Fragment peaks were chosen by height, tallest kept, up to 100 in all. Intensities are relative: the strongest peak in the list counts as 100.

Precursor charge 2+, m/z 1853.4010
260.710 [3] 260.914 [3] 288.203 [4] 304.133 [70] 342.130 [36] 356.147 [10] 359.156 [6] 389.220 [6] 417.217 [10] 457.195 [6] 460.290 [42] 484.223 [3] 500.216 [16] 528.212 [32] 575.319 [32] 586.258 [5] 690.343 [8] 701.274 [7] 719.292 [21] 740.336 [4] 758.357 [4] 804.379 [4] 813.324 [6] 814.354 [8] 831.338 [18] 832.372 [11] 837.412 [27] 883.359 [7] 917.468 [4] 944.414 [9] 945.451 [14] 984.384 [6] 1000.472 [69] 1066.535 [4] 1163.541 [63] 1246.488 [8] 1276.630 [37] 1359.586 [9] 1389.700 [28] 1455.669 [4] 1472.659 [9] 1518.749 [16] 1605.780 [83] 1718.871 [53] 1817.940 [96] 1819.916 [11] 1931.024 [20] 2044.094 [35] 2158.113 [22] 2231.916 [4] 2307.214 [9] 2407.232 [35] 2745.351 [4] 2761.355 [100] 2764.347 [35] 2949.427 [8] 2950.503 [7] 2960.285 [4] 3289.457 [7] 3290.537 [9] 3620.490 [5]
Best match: TMAIPDEWPEETFDLIVLSELLYYFDDATLR
Confidence: 0.99
Runners-up: none
Modified residues: none
Calculated mass: 3704.7848 Da
Precursor error: +0.7 ppm
Intensity explained: 69%
Organism: Streptomyces rimosus
Observed mass: 3704.787 Da
Order not shown by the fragments: T1-A3, P5-W8, P9-E11, T12-D14, A28-T29, L30-R31
Matched peaks: 288.203: y2 | 304.133: b3 | 342.130: internal PDE | 356.147: internal PEE | 389.220: a4 | 417.217: b4 | 457.195: internal PEET | 460.290: y4 | 528.212: internal PDEW | 575.319: y5 | 690.343: y6 | 719.292: internal PEETFD | 740.336: b7-H2O | 837.412: y7 | 944.414: b8 | 1000.472: y8 | 1163.541: y9 | 1276.630: y10 | 1389.700: y11 | 1518.749: y12 | 1605.780: y13 | 1718.871: y14 | 1817.940: y15 | 1931.024: y16 | 2044.094: y17 | 2407.232: y20 | 2745.351: y23-NH3

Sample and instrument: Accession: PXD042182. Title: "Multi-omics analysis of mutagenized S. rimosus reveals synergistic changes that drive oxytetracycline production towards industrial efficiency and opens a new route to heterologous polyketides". Sample from Streptomyces rimosus subsp. rimosus. Sample details: material: cells. Proteolysis: trypsin. Acquisition was done on Q Exactive HF. Multiply charged fragments may be listed at their singly charged m/z, since the data were charge-deconvoluted.